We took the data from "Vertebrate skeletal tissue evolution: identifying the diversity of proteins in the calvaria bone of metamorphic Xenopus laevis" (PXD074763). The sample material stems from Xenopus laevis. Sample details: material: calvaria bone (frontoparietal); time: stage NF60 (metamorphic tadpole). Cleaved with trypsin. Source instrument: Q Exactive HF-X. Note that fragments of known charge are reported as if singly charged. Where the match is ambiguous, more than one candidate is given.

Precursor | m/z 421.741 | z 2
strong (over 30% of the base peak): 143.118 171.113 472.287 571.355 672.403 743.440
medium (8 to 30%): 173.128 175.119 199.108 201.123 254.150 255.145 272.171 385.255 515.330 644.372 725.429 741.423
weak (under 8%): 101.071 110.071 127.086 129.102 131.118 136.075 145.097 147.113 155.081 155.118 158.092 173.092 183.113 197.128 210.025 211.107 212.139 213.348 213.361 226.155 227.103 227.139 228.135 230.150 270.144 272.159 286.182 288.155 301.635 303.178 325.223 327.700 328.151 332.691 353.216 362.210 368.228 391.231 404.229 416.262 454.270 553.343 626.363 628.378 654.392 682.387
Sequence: TPEVLQR [99%]
PTMs: none | Formula: C36H63N11O12 | Share of listed intensity explained: 21% | Bond coverage: 6 of 6 | Peptide ends: one end was not made by the enzyme | Stretches of unproven order: none
Fragment annotation:
- 101.07: Imm-Q
- 158.09: y1-NH3
- 171.11: a2
- 175.12: y1
- 199.11: b2
- 303.18: y2
- 328.15: b3
- 362.21: y6-H2O 2+
- 416.26: y3
- 515.33: y4
- 626.36: y5-H2O
- 644.37: y5
- 741.42: y6